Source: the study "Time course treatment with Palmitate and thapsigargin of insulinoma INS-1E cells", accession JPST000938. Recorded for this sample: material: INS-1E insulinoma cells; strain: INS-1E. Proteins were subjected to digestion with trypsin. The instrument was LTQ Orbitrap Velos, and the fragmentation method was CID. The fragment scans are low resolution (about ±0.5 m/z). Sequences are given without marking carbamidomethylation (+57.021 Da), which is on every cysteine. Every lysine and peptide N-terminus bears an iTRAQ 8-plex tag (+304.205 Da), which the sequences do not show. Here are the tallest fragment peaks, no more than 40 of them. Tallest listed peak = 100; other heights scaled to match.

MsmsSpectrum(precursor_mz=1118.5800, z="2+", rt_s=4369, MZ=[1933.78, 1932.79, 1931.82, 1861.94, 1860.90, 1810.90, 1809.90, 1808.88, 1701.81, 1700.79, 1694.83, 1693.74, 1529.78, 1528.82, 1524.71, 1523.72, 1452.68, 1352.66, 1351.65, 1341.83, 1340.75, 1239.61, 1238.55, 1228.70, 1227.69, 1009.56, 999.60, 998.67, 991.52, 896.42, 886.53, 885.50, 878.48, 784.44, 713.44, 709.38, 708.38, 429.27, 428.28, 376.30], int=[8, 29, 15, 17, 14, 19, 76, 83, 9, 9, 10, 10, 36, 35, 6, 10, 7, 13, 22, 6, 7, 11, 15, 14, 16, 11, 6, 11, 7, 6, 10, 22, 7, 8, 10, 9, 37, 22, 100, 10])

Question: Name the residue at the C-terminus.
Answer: That is arginine (R).

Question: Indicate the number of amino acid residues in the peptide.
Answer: Length: 19 residues.

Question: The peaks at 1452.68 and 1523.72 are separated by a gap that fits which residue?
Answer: Spacing 71.04 -> alanine (A), residue mass 71.04.

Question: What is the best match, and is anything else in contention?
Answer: ACGDSTLTQITAGLDPVGR (secure)

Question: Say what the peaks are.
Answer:
428.28: y4
1808.88: b15
1809.90: b15 iso1
708.38: b4
1529.78: y15 iso1
1528.82: y15
429.27: y4 iso1
885.50: y9
1351.65: b10
1861.94: y18 iso1
1227.69: y12
1238.55: b9
1228.70: y12 iso1
1860.90: y18
1352.66: b10 iso1
998.67: y10
1239.61: b9 iso1
1009.56: b7
376.30: b1
713.44: y7
1523.72: b12
886.53: y9 iso1
709.38: b4 iso1
1700.79: y17
1701.81: y17 iso1
784.44: y8
878.48: b6-18
1452.68: b11
991.52: b7-18
1340.75: y13
1524.71: b12 iso1
896.42: b6
999.60: y10 iso1
1341.83: y13 iso1

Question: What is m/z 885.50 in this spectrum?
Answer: m/z: 885.50 | Ion: y9 | Description: the last 9 residues (TAGLDPVGR), charge 1+

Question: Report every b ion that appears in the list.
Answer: b1, b4, b6, b7, b9, b10, b11, b12 and b15.

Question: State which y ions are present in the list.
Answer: y4, y7, y8, y9, y10, y12, y13, y15, y17 and y18.